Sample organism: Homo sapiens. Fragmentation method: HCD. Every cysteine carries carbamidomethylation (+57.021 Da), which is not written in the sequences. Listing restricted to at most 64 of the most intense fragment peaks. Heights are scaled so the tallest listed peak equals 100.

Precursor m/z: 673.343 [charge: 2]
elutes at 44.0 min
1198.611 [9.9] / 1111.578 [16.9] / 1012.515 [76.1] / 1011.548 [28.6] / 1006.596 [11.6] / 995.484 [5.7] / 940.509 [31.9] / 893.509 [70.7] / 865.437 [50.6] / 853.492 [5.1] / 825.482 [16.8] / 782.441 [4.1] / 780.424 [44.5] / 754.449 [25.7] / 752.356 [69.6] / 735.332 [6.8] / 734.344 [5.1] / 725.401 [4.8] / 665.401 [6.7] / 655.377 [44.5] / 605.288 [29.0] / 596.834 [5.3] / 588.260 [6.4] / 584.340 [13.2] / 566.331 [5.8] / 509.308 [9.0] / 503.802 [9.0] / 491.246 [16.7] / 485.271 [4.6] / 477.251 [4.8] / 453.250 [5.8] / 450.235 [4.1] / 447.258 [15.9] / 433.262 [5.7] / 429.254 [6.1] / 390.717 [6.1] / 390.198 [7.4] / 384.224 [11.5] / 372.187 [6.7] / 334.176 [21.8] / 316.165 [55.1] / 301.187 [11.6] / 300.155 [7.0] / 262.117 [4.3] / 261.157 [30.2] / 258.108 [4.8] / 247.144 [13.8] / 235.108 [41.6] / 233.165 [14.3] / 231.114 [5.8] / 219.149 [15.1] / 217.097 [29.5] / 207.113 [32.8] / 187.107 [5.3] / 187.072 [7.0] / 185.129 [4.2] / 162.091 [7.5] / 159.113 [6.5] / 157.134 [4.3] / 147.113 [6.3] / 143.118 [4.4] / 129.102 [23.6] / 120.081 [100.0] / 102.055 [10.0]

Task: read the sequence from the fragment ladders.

The precursor ion (m/z 673.343, charge 2+) has a neutral mass of 1344.671 Da.

Starting from water plus a proton (19.018), the y series reads from the C-terminus:
y1 147.113: +128.095 = K
y2 261.157: +114.044 = N
y3 390.198: +129.041 = E
y4 491.246: +101.048 = T
y5 605.288: +114.042 = N
y6 752.356: +147.068 = F
y7 865.437: +113.081 = L/I
y8 1012.515: +147.078 = F
y9 1111.578: +99.063 = V
y10 1198.611: +87.033 = S
From the end of the y ladder to the whole peptide (MH+): 147.07 = F

b ions read from the N-terminal end; the starting point is a proton (1.007):
b2 235.108: +234.101 = a gap, perhaps A + Y, or F + S, or H + P
b3 334.176: +99.068 = V

Result: FSVFLFNTENK, 1344.671 Da (calculated). The steps do not tell L from I, so the letters chosen there are not shown by the ladders.

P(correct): 99%
Marked peaks: imm(E) = 102.055 | imm(F) = 120.081 | y1-H2O = 129.102 | y1 = 147.113 | SV-CO internal = 159.113 | SV internal = 187.107 | a2 = 207.113 | b2-H2O = 217.097 | VF-CO internal = 219.149 | b2 = 235.108 | VF internal = 247.144 | y2 = 261.157 | FN internal = 262.117 | b3-H2O = 316.165 | b3 = 334.176 | y3-H2O = 372.187 | y3 = 390.198 | SVFL internal = 447.258 | y4 = 491.246 | y5-NH3 = 588.260 | y5 = 605.288 | y6-H2O = 734.344 | y6-NH3 = 735.332 | y6 = 752.356 | y7 = 865.437 | y8-NH3 = 995.484 | y8 = 1012.515 | y9 = 1111.578 | y10 = 1198.611